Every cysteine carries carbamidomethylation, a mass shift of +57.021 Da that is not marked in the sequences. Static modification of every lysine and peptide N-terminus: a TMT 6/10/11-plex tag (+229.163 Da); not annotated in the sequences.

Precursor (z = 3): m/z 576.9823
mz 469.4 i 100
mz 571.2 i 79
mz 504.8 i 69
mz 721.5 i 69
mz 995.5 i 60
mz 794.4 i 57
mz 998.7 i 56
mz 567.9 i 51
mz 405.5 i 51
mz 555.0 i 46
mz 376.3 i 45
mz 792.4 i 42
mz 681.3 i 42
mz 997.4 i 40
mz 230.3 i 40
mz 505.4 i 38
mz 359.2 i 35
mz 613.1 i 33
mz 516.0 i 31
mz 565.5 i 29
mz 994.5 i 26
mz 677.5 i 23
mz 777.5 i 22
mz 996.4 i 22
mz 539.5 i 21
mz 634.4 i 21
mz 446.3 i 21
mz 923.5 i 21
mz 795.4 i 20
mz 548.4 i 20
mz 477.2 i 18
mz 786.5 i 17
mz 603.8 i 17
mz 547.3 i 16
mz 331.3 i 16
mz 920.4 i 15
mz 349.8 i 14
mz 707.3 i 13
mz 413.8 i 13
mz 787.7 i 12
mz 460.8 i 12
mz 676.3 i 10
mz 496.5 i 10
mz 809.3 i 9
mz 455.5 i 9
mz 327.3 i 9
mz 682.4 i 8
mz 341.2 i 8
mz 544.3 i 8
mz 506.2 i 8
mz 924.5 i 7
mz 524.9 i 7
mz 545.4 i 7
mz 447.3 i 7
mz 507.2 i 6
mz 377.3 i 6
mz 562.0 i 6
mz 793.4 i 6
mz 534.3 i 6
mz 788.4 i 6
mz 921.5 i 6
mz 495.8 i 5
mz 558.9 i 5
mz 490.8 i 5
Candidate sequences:
  VQSHQQASEEK (99%)
Modified residues: only the fixed ones; Chemical formula: C67[13C]8H123N19[15N]2O25; Calculated monoisotopic mass: 1727.9208 Da; Mass error: +2.5 ppm; Explained intensity: 48%; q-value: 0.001; Source protein: Mitotic checkpoint serine/threonine-protein kinase BUB1 beta (BUB1B, O60566); Location: 382-392
Peak assignments:
m/z 376.3: y1 +K
m/z 505.4: y2 +E
m/z 634.4: y3 +E
m/z 721.5: y4 +S
m/z 792.4: y5 +A
m/z 524.9: y7++ +QQ
m/z 544.3: b3 +VQS
m/z 681.3: b4 +H
m/z 341.2: b4++
m/z 809.3: b5 +Q
m/z 405.5: b5++
m/z 469.4: b6++ +Q
m/z 504.8: b7++ +A
m/z 548.4: b8++ +S
m/z 613.1: b9++ +E
m/z 677.5: b10++ +E
m/z 495.8: b7-H2O++
m/z 539.5: b8-H2O++
m/z 603.8: b9-H2O++
m/z 920.4: y6 or b6-NH3
m/z 571.2: precursor-H2O+++
m/z 377.3: y1 isotope
m/z 506.2: y2 isotope
m/z 682.4: b4 isotope
m/z 793.4: y5 isotope

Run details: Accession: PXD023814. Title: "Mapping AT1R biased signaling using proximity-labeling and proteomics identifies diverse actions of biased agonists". Organism(s): Homo sapiens. The sample: material: cells (streptavidin-enriched proximity-labeled proteins); genotype: doxycycline-inducible AT1R-APEX overexpression; extract: biotin-streptavidin enrichment; method: TMT multiplexed labeling, Orbitrap. Digested with trypsin. Which fragmentation method? CID. Low-resolution MS/MS; allow 0.5 m/z on fragment masses.